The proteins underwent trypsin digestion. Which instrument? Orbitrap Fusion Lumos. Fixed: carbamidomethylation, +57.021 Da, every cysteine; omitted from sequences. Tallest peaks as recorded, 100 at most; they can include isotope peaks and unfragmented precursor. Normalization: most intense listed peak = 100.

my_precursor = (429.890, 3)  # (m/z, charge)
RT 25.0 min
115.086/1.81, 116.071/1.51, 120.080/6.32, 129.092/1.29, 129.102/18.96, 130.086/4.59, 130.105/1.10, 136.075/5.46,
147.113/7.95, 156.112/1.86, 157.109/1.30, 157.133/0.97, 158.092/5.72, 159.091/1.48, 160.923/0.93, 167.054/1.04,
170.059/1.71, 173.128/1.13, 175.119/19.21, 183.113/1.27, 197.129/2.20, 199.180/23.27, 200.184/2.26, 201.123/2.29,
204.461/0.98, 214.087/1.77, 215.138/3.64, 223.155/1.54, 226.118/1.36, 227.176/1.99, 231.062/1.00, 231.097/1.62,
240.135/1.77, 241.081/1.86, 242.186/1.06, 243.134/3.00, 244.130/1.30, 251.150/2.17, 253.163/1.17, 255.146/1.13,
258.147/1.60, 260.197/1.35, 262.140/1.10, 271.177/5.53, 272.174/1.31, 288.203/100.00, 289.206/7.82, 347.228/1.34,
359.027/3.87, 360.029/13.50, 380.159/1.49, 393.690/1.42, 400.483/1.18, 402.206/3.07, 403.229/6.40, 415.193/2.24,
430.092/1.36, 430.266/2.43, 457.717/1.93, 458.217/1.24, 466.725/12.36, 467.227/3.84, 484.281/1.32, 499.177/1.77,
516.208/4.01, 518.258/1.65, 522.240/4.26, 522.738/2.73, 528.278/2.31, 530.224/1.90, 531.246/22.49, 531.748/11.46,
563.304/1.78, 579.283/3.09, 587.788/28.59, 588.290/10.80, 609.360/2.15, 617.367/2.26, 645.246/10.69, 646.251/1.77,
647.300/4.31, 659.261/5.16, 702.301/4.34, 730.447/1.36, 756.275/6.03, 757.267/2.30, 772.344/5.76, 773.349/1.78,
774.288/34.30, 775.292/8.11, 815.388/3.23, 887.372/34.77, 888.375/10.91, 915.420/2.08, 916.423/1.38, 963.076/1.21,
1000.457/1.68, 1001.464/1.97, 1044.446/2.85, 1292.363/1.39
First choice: IIEEREDDLR, probability 99%
Mods: none | Theoretical neutral mass: 1286.6466 Da | Matched intensity: 54%
Annotation:
288.203	y2
587.788	y9(2+)
199.180	a2
531.246	y8(2+)
175.119	y1
466.725	y7(2+)
531.748	y8(2+) isotope
588.290	y9(2+) isotope
289.206	y2 isotope
403.229	y3
158.092	y1-NH3
271.177	y2-NH3
647.300	y5
522.240	y8-H2O(2+)
516.208	int(REDD)
467.227	y7(2+) isotope
215.138	int(IE-CO)
402.206	y6(2+)
243.134	int(IE)
522.738	y8-H2O(2+) isotope
528.278	int(IEER)
200.184	a2 isotope
415.193	int(EER)
915.420	y7-NH3
227.176	b2
1001.464	b8 isotope
457.717	y7-H2O(2+)
530.224	int(ERED)
1000.457	b8
518.258	y4
393.690	y6-NH3(2+)
916.423	y7-NH3 isotope
157.109	y1-H2O
458.217	y7-H2O(2+) isotope
231.062	int(DD)